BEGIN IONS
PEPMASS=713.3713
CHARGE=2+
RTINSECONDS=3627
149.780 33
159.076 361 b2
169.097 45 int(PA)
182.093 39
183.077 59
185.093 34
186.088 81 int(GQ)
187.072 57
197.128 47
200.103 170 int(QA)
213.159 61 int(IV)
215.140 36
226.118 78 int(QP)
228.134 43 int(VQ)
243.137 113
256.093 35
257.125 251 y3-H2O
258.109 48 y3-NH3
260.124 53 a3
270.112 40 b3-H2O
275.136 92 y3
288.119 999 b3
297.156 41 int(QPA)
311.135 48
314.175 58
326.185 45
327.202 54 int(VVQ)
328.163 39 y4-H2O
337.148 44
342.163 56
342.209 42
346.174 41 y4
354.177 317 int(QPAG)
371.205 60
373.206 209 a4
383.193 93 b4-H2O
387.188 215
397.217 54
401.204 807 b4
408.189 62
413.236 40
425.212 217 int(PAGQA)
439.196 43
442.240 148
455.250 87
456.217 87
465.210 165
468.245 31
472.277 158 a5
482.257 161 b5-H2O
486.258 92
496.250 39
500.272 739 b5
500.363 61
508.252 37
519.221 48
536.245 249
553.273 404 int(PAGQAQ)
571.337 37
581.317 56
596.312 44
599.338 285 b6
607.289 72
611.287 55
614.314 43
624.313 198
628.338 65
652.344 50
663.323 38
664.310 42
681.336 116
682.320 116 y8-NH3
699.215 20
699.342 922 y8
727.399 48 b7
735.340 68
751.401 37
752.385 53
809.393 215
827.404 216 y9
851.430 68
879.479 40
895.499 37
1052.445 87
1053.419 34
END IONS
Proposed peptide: SAEIVVQPAGQAQAG
Chance of being right: 99%
Mods: none
Error: +1.5 ppm
Share of listed intensity explained: 66%
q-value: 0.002
Protein: Chitin-binding type-2 domain-containing protein (RvY_07189-1, A0A1D1V9R7)
Protein's organism: Ramazzottius varieornatus
Observed mass: 1424.728 Da
Specificity: one end was not made by the enzyme
Order not shown by the fragments: S1-A2, P8-Q11, Q13-G15

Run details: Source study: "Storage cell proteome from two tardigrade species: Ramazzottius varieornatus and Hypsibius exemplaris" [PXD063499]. Species in the dataset: Ramazzottius varieornatus and Hypsibius exemplaris. Experimental condition: material: storage cells; treatment: starved 48 h. Peptides were generated by digestion with trypsin. Instrument: Orbitrap Exploris 480 (fragmentation by HCD).